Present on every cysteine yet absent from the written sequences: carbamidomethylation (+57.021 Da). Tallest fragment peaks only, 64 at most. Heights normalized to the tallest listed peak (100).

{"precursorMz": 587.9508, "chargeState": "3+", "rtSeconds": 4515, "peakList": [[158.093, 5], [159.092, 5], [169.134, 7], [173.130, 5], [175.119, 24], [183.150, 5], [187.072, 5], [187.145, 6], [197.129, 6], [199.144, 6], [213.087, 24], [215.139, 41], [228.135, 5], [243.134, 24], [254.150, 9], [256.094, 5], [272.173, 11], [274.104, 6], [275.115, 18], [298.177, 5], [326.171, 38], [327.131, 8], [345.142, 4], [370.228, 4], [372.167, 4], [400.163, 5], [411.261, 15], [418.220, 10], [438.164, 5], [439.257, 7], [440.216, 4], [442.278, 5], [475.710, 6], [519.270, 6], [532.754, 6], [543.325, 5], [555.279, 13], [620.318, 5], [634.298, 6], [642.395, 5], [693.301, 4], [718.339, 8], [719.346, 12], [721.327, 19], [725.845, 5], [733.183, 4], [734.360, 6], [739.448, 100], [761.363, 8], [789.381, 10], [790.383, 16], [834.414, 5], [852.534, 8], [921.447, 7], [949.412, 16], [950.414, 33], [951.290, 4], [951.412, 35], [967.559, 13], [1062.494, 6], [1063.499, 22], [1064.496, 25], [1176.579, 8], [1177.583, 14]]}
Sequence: IEADGTLLCAYHGWR, 99%
Modifications: only the fixed ones
Formula: C78H116N22O23S
Precursor mass error: +0.1 ppm
Bonds covered: 8 of 14
From protein: Rieske domain-containing protein (CHLRE_06g305650v5, A0A2K3DR97)
Residues: 281-295
Taxon: Chlamydomonas reinhardtii
Precursor neutral mass: 1760.831 Da
Order not shown by the fragments: I1-E2, A3-L7, G13-W14
Interpreted peaks: 175.119: y1 +R | 418.220: y3 +GW | 555.279: y4 +H | 718.339: y5 +Y | 789.381: y6 +A | 949.412: y7 +C | 1062.494: y8 +L | 243.134: b2 +IE | 158.093: y1-NH3 | 215.139: a2 | 256.094: DGT-H2O internal | 274.104: DGT internal | 345.142: ADGT internal | 372.167: AYH internal | 159.092: Imm-W

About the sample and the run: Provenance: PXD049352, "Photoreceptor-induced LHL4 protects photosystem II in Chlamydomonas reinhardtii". The sample originates from Chlamydomonas reinhardtii. Proteolytic enzyme: trypsin. Data acquired on Orbitrap Exploris 480.